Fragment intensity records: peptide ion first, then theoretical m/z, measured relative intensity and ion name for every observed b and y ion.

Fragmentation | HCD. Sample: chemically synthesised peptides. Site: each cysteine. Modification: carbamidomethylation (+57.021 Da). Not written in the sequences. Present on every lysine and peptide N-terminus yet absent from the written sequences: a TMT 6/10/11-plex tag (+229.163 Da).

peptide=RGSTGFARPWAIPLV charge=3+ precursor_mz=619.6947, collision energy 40
[118.086,8] <y1>;
[231.170,16] <y2>;
[328.223,15] <y3>;
[386.271,6] <b1>;
[418.235,2] <b6++>;
[453.753,2] <b7++>;
[531.804,17] <b8++>;
[580.330,3] <b9++>;
[673.370,29] <b10++>;
[707.896,1] <y13++>;
[708.889,100] <b11++>;
[765.431,34] <b12++>;
[813.957,3] <b13++>;
[835.462,2] <b6>;
[870.499,2] <b14++>;
[906.500,2] <b7>;
[1416.770,1] <b11>

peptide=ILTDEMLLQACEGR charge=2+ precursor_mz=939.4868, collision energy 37
[175.119,23] <y1>;
[232.140,38] <y2>;
[343.254,100] <b1>;
[361.183,8] <y3>;
[456.338,47] <b2>;
[521.214,10] <y4>;
[557.386,14] <b3>;
[592.251,19] <y5>;
[672.413,55] <b4>;
[720.309,14] <y6>;
[801.456,50] <b5>;
[833.393,19] <y7>;
[932.496,55] <b6>;
[946.477,14] <y8>;
[1045.580,45] <b7>;
[1077.518,25] <y9>;
[1158.664,17] <b8>;
[1206.561,54] <y10>;
[1286.723,7] <b9>;
[1321.588,20] <y11>;
[1357.760,3] <b10>;
[1422.635,33] <y12>;
[1535.719,42] <y13>;
[1646.833,1] <b12>;
[1703.855,5] <b13>

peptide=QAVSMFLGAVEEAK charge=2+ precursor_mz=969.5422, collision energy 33
[358.229,69] <b1>;
[376.276,58] <y1>;
[429.266,100] <b2>;
[447.313,47] <y2>;
[528.334,65] <b3>;
[576.355,37] <y3>;
[615.366,43] <b4>;
[705.398,29] <y4>;
[746.407,32] <b5>;
[804.466,25] <y5>;
[893.475,50] <b6>;
[932.525,70] <y7>;
[1006.559,34] <b7>;
[1045.609,26] <y8>;
[1063.581,11] <b8>;
[1134.618,13] <b9>;
[1192.677,11] <y9>;
[1323.718,9] <y10>;
[1410.750,34] <y11>;
[1580.856,10] <y13>

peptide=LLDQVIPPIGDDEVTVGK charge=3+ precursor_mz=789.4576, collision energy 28
[376.276,7] <y1>;
[433.297,47] <y2>;
[532.366,13] <y3>;
[571.365,4] <b3>;
[633.413,28] <y4>;
[679.872,2] <y11++>;
[699.424,9] <b4>;
[728.398,94] <y12++>;
[732.482,7] <y5>;
[784.940,1] <y13++>;
[798.492,30] <b5>;
[861.524,2] <y6>;
[911.576,100] <b6>;
[976.551,1] <y7>;
[1008.629,1] <b7>;
[1148.600,4] <y9>;
[1218.766,3] <b9>;
[1358.736,2] <y11>;
[1455.789,8] <y12>